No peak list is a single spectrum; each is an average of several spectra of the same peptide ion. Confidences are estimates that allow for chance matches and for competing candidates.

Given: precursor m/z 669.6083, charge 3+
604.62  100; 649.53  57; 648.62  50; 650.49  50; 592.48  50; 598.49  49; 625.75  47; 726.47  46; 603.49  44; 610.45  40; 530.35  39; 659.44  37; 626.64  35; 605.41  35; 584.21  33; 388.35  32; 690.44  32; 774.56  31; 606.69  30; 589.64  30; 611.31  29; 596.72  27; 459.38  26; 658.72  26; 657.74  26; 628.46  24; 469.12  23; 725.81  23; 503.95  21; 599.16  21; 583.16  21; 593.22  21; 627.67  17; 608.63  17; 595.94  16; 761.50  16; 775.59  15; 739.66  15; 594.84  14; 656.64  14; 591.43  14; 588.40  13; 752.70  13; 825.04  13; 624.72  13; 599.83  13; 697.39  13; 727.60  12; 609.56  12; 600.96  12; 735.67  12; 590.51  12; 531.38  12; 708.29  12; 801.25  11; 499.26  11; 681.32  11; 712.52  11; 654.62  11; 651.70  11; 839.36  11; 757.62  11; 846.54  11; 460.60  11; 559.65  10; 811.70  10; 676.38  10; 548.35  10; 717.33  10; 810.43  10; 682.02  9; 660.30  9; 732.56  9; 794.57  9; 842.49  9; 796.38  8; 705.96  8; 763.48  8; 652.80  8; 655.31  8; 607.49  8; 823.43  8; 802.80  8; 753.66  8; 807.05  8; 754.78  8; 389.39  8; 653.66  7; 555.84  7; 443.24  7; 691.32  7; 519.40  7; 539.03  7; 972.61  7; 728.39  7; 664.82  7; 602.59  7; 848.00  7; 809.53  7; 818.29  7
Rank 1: [Dimethyl]-SGRTS[Phospho]EPNS[Phospho]EDEAAGVGK[Dimethyl] (prob. 35%); alternatively [Dimethyl]-SGRT[Phospho]SEPNS[Phospho]EDEAAGVGK[Dimethyl] (prob. 35%); alternatively [Dimethyl]-S[Phospho]GRTSEPNS[Phospho]EDEAAGVGK[Dimethyl] (prob. 25%)
The peaks do not settle the modification site.
Protein: Serrate RNA effector molecule (SE, Q9ZVD0); Residues: 291-308; Organism: Arabidopsis thaliana
Peak labels (first sequence): 530.35 y6, 659.44 y7, 388.35 y4, 690.44 b12-H3PO4++, 774.56 y8, 459.38 y5, 725.81 b13-H3PO4++, 503.95 b9-H3PO4++, 761.50 b14-H3PO4++, 775.59 y8 isotope, 531.38 y6 isotope, 810.43 b14++, 660.30 y7 isotope, 705.96 y13++, 823.43 b7, 389.39 y4 isotope, 972.61 y10-H3PO4

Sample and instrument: The sample material stems from Arabidopsis thaliana. Fragmentation was done with CID. Expect fragment mass errors of up to 0.5 m/z.